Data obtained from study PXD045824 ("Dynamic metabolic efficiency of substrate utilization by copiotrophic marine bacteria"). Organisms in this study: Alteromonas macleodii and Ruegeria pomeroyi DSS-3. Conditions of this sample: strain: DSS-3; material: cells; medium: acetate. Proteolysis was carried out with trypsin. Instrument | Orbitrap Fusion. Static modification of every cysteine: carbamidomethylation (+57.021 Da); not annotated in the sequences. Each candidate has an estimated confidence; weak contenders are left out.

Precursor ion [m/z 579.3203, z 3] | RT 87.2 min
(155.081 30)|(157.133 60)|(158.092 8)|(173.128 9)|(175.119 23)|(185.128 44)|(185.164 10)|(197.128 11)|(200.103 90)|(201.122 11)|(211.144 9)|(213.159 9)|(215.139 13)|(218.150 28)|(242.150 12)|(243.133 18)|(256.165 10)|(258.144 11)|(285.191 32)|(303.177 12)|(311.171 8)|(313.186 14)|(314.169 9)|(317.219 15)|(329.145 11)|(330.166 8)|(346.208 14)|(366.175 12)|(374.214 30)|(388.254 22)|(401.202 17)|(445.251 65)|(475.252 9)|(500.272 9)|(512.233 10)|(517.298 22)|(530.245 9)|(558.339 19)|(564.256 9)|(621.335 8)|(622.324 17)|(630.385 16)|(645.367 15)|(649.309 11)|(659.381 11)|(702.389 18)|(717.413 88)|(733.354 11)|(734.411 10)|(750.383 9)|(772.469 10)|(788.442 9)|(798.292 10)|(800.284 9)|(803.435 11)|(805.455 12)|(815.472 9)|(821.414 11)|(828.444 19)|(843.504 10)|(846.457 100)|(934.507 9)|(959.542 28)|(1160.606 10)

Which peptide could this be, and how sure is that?
AALLDHIAQTGSIAAAGR
Assignment confidence: 98%

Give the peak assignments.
{"y1-NH3": 158.09, "y1": 175.12, "b3": 256.17, "int. GSI": 258.14, "y3": 303.18, "b6^2": 311.17, "int. LDH": 366.18, "y4": 374.21, "y5": 445.25, "y6": 558.34, "b6": 621.34, "y7": 645.37, "y8": 702.39, "b7": 734.41, "y9": 803.44, "b8": 805.46, "b12-H2O": 1160.61}
Looks chimeric with: AGALESIEAVAK (2+, m/z 579.82): b3 200.10, y2 218.15, b4 313.19, y3 317.22, y4 388.25, y5 517.30, y6 630.39, y7 717.41, y8 846.46, y9 959.54